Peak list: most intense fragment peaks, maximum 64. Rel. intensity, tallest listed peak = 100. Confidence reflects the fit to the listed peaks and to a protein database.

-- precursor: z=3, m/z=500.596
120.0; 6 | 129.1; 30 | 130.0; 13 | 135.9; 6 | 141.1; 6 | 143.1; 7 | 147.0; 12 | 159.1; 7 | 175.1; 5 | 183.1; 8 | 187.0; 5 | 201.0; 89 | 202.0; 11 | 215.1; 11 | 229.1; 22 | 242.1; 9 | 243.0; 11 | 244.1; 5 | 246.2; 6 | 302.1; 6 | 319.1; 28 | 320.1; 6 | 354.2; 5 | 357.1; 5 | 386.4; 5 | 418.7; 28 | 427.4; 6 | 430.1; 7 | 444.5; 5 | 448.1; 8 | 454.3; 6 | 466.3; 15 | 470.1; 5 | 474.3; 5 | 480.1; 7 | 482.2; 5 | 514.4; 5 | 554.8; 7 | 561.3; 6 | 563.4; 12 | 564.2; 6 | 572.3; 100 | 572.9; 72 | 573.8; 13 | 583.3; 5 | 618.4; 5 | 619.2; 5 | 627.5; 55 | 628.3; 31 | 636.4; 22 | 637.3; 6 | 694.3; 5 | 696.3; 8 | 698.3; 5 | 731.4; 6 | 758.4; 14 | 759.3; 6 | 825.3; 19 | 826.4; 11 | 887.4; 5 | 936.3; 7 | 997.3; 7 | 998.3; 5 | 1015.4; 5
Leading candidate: DLQPDRLTLED(+57.02)K
ID confidence: 0.85
Competing matches: DLQPDRLTLE(+57.02)DK (confidence 0.05)
Same sequence; the site is what is uncertain.
PTMs: carbamidomethylation on D11 | Molecular formula: C63H106N18O24 | Calculated mass: 1498.7627 Da | Explained intensity: 51% | From protein: ZP domain-containing protein (A0A913X4J0) | Protein positions: 50-61 | Organism: Exaiptasia diaphana | Order not fixed by the main ion series: D1-L2, R6-T8
Fragment assignments, assuming the first:
y1 147.0
y2 319.1
y3 448.1
y4 561.3
y7(2+) 466.3
y9(2+) 572.3
y10(2+) 636.4
b2 229.1
b3 357.1
b4 454.3
y1-H2O 129.1
y2-NH3 302.1
y3-H2O 430.1
y6-NH3 758.4
y9-H2O(2+) 563.4
y10-H2O(2+) 627.5
a2 201.0
y6-NH3 13C 759.3

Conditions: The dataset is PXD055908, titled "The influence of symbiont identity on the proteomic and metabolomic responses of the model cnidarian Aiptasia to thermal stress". Taxonomy: Exaiptasia diaphana. Sample details: material: host tissue fraction (symbionts removed). Digestion was done with trypsin. Mass spectrometer: Orbitrap Fusion Lumos. Fragmentation method: HCD. Fragment masses are of low resolution, good to about 0.5 m/z.